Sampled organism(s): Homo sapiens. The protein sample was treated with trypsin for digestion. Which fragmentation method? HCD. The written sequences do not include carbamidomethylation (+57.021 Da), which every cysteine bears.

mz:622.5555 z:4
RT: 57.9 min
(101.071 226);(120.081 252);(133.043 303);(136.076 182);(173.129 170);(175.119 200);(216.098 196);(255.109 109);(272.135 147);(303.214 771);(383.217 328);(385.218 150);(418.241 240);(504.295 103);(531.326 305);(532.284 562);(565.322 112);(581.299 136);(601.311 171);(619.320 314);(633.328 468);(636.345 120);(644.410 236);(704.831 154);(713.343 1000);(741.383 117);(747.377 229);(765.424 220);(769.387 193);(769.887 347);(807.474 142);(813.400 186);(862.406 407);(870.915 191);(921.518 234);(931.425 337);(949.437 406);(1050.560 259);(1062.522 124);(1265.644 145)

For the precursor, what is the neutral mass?
2486.193 Da, from (m/z − 1.00728) × 4.

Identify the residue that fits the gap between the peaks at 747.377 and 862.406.
The step is 115.029; aspartate (D) has residue mass 115.027 and matches it.

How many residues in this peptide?
It has 20 residues.

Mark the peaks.
175.12 [y1], 303.21 [y2], 418.24 [y3], 531.33 [y4], 644.41 [y5], 807.47 [y6], 921.52 [y7], 1050.56 [y8], 1265.64 [y10], 633.33 [y10(2+)], 713.34 [y11(2+)], 769.89 [y12(2+)], 813.40 [y13(2+)], 870.92 [y14(2+)], 272.14 [b2], 385.22 [b3], 532.28 [b4], 619.32 [b5], 747.38 [b6], 862.41 [b7], 949.44 [b8], 1062.52 [b9], 581.30 [y9-NH3(2+)], 704.83 [y11-NH3(2+)], 255.11 [b2-NH3], 601.31 [b5-H2O], 931.43 [b8-H2O], 504.30 [a4], 216.10 [SQ internal], 101.07 [immonium Q], 120.08 [immonium F], 133.04 [immonium C(cam)], 136.08 [immonium Y]

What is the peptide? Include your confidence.
DRIFSQDSLCSQENYIIDKR
How sure: 99%

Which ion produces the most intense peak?
At m/z 713.343: y11(2+), corresponding to the last 11 residues (CSQENYIIDKR), charge 2+.